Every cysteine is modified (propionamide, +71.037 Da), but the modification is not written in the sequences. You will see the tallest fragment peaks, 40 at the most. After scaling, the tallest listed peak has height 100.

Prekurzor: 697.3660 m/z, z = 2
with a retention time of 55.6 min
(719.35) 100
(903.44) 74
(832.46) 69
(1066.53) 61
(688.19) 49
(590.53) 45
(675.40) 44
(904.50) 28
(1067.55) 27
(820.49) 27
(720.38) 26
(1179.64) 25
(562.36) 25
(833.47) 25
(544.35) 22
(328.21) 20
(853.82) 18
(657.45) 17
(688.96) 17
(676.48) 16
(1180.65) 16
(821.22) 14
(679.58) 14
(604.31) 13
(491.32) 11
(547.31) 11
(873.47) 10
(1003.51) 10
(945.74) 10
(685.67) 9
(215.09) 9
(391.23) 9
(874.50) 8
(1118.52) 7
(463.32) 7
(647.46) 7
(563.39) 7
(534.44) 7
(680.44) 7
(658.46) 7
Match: TLLYAIN[Deamidated]GGVDEK
Certainty: 99%
Alternatives: -
Chemical formula: C62H100N14O22; Precursor mass error: +2.7 ppm; Share of listed intensity explained: 83%; Source protein: Formate acetyltransferase (plfB, Q189V5); Protein positions: 429-441; Protein's organism: Clostridioides difficile; Measured neutral mass: 1392.717 Da; Order not fixed by the main ion series: T1-L2, G9-V10, E12-K13
Annotation:
391.23 → y3
547.31 → y5
604.31 → y6
719.35 → y7
832.46 → y8
903.44 → y9
1066.53 → y10
1179.64 → y11
590.53 → y11 2+
215.09 → b2
328.21 → b3
491.32 → b4
562.36 → b5
675.40 → b6
1003.51 → b10
1118.52 → b11
544.35 → b5-H2O
657.45 → b6-H2O
463.32 → a4
534.44 → a5
647.46 → a6
688.19 → parent-H2O 2+
563.39 → b5 iso1
658.46 → b6-H2O iso1
676.48 → b6 iso1
720.38 → y7 iso1
833.47 → y8 iso1
1067.55 → y10 iso1
1180.65 → y11 iso1

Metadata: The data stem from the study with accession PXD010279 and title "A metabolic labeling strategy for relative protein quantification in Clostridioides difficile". Sampled organism(s): Clostridioides difficile 630. Enzymatic digestion was performed using trypsin. Recorded with CID fragmentation (instrument: LTQ Orbitrap Velos). The fragment scans are low resolution (about ±0.5 m/z).